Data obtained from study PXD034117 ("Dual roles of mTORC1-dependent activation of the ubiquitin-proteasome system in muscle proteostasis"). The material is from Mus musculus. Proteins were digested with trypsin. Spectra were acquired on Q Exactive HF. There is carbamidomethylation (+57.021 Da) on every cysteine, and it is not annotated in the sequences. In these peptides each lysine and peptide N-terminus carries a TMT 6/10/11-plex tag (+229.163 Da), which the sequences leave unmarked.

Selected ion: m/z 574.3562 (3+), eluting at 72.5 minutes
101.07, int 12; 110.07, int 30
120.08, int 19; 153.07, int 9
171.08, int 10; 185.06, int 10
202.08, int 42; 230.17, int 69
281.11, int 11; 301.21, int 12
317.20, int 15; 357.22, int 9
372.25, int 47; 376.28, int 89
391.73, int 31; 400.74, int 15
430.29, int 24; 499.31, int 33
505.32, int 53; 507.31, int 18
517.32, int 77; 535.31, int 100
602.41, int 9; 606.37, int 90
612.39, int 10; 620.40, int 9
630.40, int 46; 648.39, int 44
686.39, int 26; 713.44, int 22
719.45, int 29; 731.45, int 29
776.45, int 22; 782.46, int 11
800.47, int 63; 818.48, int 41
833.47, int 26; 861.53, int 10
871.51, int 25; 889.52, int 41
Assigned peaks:
ion	m/z
intact tag	230.17
b1	317.20
y1	376.28
b2	430.29
b3-H2O	499.31
y2	505.32
b3	517.32
a4	602.41
y3	606.37
b4-H2O	612.39
b4	630.40
b5-H2O	713.44
y4	719.45
b5	731.45
b6-H2O	800.47
b6	818.48
a7	861.53
b7-H2O	871.51
b7	889.52
Best candidate: SISLTSALLTEK (99%)
Chemical formula: C71[13C]8H139N15[15N]2O24; Calculated monoisotopic mass: 1720.0388 Da; Mass error: +4.6 ppm; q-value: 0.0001; Observed mass: 1720.047 Da